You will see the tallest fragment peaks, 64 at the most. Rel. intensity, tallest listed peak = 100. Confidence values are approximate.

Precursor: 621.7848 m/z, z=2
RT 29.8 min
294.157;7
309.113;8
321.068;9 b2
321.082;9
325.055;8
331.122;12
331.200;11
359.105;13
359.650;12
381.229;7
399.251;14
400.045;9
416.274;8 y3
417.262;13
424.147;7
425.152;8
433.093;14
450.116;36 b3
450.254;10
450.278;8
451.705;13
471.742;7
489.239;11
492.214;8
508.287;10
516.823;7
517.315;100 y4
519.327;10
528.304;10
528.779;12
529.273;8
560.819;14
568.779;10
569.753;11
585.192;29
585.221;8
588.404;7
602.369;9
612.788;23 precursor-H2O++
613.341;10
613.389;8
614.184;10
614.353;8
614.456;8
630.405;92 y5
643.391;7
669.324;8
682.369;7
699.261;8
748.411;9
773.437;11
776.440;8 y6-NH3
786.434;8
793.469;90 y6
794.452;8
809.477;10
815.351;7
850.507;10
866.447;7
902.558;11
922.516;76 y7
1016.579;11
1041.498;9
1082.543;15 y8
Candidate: C[Carbamidomethyl]C[Carbamidomethyl]EYITQLR
Reliability: 0.99
Could also be: none found
Modified residues: carbamidomethylation on C1 and carbamidomethylation on C2
Chemical formula: C51H83N15O17S2
Precursor mass error: +1.4 ppm
Matched intensity: 46%
Bond coverage: 6 of 8
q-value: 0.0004
From protein: Complement C3 (C3, Q2UVX4)
Precursor neutral mass: 1241.555 Da
Specificity: one end was not made by the enzyme
Order not fixed by the main ion series: Q7-R9

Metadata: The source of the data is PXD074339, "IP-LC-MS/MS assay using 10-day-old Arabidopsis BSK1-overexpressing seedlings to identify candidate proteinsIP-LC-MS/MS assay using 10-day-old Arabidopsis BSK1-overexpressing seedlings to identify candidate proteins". The biological material was derived from Arabidopsis thaliana. Sample details: material: seedlings; time: 10 days; extract: anti-GFP immunoprecipitation. Proteins were proteolysed with trypsin. These are CID spectra acquired on timsTOF Pro.